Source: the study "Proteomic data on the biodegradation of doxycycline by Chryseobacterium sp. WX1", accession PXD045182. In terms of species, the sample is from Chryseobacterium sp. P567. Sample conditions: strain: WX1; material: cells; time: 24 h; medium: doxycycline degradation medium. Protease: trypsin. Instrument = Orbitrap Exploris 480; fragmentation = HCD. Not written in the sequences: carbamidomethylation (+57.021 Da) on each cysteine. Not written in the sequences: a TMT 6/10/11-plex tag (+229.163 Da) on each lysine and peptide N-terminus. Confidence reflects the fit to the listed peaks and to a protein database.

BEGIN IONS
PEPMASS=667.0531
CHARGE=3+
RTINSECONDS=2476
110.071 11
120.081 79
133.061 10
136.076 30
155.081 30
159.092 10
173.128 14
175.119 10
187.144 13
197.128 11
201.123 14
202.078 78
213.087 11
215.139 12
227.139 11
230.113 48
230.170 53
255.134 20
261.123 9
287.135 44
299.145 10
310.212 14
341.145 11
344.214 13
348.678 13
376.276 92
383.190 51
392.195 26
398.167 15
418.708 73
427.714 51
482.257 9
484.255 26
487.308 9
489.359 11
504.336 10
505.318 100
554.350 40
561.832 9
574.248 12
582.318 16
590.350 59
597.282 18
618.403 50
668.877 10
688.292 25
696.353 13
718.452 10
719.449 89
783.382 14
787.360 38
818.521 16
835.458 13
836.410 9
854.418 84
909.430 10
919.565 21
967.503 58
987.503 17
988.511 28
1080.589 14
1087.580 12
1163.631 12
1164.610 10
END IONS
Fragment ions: 110.071 [Imm-H]; 173.128 [TV-CO internal]; 187.144 [LT-CO internal]; 197.128 [LT-H2O internal]; 201.123 [TV internal]; 215.139 [LT internal]; 230.170 [intact tag]; 299.145 [b3++]; 348.678 [b4++]; 376.276 [y1+]; 383.190 [b5-H2O++]; 392.195 [b5++]; 418.708 [b6-H2O++]; 427.714 [b6++]; 482.257 [b2+]; 484.255 [b7++]; 487.308 [y2-H2O+]; 505.318 [y2+]; 582.318 [b9-H2O++]; 597.282 [b3+]; 618.403 [y3+]; 696.353 [b4+]; 719.449 [y4+]; 783.382 [b5+]; 818.521 [y5+]; 836.410 [b6-H2O+]; 854.418 [b6+]; 919.565 [y6+]; 967.503 [b7+]; 1080.589 [b8+]; 1163.631 [b9-H2O+]
Hits: {"HDDVSALLTVTLEK": "confident"}
Chemical formula: C83[13C]8H153N19[15N]2O28; Theoretical neutral mass: 1998.1403 Da; Explained intensity: 57%; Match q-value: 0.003; Termini: one end was not made by the enzyme